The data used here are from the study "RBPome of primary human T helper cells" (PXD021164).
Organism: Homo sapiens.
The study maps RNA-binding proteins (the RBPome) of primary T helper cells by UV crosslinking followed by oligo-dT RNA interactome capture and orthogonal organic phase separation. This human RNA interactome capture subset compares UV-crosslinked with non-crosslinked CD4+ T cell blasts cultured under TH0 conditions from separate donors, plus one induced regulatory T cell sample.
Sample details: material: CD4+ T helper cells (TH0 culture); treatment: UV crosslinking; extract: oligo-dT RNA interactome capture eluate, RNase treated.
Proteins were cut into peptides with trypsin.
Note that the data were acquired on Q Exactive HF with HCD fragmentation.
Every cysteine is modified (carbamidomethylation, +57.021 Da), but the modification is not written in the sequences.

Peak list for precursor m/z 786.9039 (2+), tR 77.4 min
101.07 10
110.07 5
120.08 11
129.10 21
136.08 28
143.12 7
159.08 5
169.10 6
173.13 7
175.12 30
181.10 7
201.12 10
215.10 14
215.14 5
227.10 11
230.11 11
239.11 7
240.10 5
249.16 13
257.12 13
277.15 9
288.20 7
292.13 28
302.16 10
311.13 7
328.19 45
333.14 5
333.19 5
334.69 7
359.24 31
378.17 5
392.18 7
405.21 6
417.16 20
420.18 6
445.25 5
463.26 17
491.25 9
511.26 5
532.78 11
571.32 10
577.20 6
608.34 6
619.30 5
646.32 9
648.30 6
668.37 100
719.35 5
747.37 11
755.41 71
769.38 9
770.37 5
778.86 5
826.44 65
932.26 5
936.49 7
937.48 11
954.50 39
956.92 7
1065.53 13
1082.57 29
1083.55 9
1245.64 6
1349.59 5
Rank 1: VDLYQQASPPDALR (prob. 0.99)
Mods: none
Mass error: -0.7 ppm
Cleavages seen: 11 of 13
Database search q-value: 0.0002
Source protein: Protein PRRC2A (PRRC2A, P48634)
Location: 2106-2119
Protein's organism: Homo sapiens
Ion assignments:
m/z 175.12: y1
m/z 288.20: y2
m/z 359.24: y3
m/z 571.32: y5
m/z 668.37: y6
m/z 755.41: y7
m/z 826.44: y8
m/z 954.50: y9
m/z 1082.57: y10
m/z 1245.64: y11
m/z 215.10: b2
m/z 328.19: b3
m/z 491.25: b4
m/z 619.30: b5
m/z 747.37: b6
m/z 405.21: y8-17^2+
m/z 936.49: y9-18
m/z 937.48: y9-17
m/z 1065.53: y10-17
m/z 532.78: y10-18^2+
m/z 463.26: a4
m/z 159.08: internal AS
m/z 249.16: internal LY-28
m/z 257.12: internal QQ
m/z 277.15: internal LY
m/z 292.13: internal YQ
m/z 392.18: internal DLY
m/z 101.07: imm Q
m/z 136.08: imm Y